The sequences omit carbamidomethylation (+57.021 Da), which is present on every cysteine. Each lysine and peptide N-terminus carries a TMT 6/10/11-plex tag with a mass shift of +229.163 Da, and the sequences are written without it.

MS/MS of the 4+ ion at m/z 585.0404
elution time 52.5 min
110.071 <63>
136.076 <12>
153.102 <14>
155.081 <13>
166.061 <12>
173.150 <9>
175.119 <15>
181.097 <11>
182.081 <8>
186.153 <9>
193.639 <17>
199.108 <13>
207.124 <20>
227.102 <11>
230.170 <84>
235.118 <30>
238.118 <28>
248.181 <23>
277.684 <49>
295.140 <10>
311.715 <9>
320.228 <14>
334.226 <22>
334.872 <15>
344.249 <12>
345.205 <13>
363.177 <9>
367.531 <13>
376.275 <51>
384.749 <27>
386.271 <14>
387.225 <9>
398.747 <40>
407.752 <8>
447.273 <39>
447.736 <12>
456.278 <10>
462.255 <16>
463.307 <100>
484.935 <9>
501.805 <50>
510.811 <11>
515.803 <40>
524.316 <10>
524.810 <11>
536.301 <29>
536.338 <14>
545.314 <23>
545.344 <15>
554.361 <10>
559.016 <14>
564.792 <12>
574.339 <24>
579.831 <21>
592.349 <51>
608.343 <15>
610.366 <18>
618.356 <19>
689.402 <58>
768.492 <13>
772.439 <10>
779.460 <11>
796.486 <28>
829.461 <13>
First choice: RVS[+79.9663]LEPHQGPGT[+79.9663]PESK
Est. probability: 99%
Modified residues: phosphorylation on S3 and phosphorylation on T12
Chemical formula: C89[13C]8H161N25[15N]2O35P2
Calculated monoisotopic mass: 2336.1333 Da
Mass error: -0.3 ppm
Explained intensity: 63%
Bonds covered: 7 of 15
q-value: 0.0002
From protein: Nuclear mitotic apparatus protein 1 (NUMA1, Q14980)
Residues: 1989-2004
Assigned peaks: 376.275 -> y1, 463.307 -> y2, 592.349 -> y3, 689.402 -> y4, 345.205 -> y4^2, 386.271 -> b1, 193.639 -> b1^2, 447.736 -> b5^2, 564.792 -> b7^2, 574.339 -> y3-18, 772.439 -> y5-98, 829.461 -> y6-98, 554.361 -> b3-98, 277.684 -> b3-98^2, 334.226 -> b4-98^2, 796.486 -> b5-98, 398.747 -> b5-98^2, 447.273 -> b6-98^2, 515.803 -> b7-98^2, 579.831 -> b8-98^2, 608.343 -> b9-98^2, 155.081 -> internal-GP, 199.108 -> internal-EP-28, 207.124 -> internal-PH-28, 227.102 -> internal-EP, 235.118 -> internal-PH, 363.177 -> internal-PHQ, 110.071 -> imm(H), 230.170 -> cleaved tag

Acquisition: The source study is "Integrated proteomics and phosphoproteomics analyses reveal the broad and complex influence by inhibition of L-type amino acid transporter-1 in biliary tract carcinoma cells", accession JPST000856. The sample was taken from Homo sapiens. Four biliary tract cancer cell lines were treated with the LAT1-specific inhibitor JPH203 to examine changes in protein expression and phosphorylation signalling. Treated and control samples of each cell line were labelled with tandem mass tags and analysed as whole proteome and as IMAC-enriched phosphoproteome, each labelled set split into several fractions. Sample conditions: strain: HuCCT1; material: biliary tract cancer cells; extract: IMAC phosphopeptide enrichment. Protease for the digest: trypsin. The mass spectrometer used for acquisition was Q Exactive.